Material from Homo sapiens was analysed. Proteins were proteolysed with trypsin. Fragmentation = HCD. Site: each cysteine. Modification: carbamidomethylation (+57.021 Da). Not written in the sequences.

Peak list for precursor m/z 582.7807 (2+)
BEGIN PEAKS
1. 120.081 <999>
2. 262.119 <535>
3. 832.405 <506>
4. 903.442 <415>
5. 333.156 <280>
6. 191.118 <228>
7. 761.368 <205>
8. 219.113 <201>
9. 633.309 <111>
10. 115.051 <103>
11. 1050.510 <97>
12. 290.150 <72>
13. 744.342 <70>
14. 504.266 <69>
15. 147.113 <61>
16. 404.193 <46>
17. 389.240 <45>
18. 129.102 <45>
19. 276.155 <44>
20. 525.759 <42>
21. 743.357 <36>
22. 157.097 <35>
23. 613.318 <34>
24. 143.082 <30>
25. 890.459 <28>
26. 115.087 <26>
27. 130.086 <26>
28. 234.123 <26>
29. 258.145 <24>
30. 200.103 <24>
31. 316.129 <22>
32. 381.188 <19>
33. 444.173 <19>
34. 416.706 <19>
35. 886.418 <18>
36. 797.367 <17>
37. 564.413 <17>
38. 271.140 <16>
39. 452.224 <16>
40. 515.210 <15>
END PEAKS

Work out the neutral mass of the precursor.
1163.547 Da, found by subtracting 1.00728 from the m/z and multiplying the difference by 2.

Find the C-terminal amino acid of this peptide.
Lysine, i.e. K.

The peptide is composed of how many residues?
Length: 10 residues.

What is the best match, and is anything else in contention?
* (carb)-AFAAQEDLEK, probability 0.99

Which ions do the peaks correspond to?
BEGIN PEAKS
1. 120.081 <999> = imm. F
2. 262.119 <535> = b2
3. 832.405 <506> = y7
4. 903.442 <415> = y8
5. 333.156 <280> = b3
6. 191.118 <228> = int. FA-CO
7. 761.368 <205> = y6
8. 219.113 <201> = int. FA
9. 633.309 <111> = y5
10. 115.051 <103> = b1
11. 1050.510 <97> = y9
12. 290.150 <72> = int. FAA
13. 744.342 <70> = y6-NH3
14. 504.266 <69> = y4
15. 147.113 <61> = y1
16. 404.193 <46> = b4
17. 389.240 <45> = y3
18. 129.102 <45> = y1-H2O
19. 276.155 <44> = y2
20. 525.759 <42> = y9++
21. 743.357 <36> = y6-H2O
22. 157.097 <35> = ?
23. 613.318 <34> = ?
24. 143.082 <30> = int. AA
25. 890.459 <28> = ?
26. 115.087 <26> = int. AA-CO
27. 130.086 <26> = y1-NH3
28. 234.123 <26> = a2
29. 258.145 <24> = y2-H2O
30. 200.103 <24> = int. AQ
31. 316.129 <22> = ?
32. 381.188 <19> = y6++
33. 444.173 <19> = int. AQED
34. 416.706 <19> = y7++
35. 886.418 <18> = y8-NH3
36. 797.367 <17> = ?
37. 564.413 <17> = ?
38. 271.140 <16> = int. AAQ
39. 452.224 <16> = y8++
40. 515.210 <15> = ?
END PEAKS

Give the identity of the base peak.
At m/z 120.081 the ion is imm. F, which denotes the immonium ion of phenylalanine.